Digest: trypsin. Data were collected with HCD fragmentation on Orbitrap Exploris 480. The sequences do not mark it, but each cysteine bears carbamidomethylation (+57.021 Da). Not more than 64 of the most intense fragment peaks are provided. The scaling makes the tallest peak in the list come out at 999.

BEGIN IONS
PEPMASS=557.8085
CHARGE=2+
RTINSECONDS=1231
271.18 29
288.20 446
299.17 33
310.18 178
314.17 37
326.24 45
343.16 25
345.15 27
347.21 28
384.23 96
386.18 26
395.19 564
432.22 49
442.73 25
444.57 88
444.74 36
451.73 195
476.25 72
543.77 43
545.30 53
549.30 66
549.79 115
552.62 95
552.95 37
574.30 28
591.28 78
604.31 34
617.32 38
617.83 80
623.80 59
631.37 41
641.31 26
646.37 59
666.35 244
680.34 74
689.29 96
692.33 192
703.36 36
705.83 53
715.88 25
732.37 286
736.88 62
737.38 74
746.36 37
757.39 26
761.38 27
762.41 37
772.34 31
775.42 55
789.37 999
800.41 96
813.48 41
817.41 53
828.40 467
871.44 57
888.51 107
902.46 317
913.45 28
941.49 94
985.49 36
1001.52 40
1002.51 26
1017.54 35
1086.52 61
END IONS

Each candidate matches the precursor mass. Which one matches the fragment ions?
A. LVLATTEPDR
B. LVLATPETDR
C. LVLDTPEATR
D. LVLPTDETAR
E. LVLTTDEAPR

LVLPTDETAR, labeled D.

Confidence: 99%
Assignments:
- b3, 326.24
- y3, 347.21
- y7-H2O^2+, 386.18
- y7^2+, 395.19
- y8-H2O^2+, 442.73
- y8^2+, 451.73
- y4, 476.25
- p-NH3^2+, 549.30
- y5, 591.28
- y6, 692.33
- y7-NH3, 772.34
- y7, 789.37
- y8, 902.46
- y9, 1001.52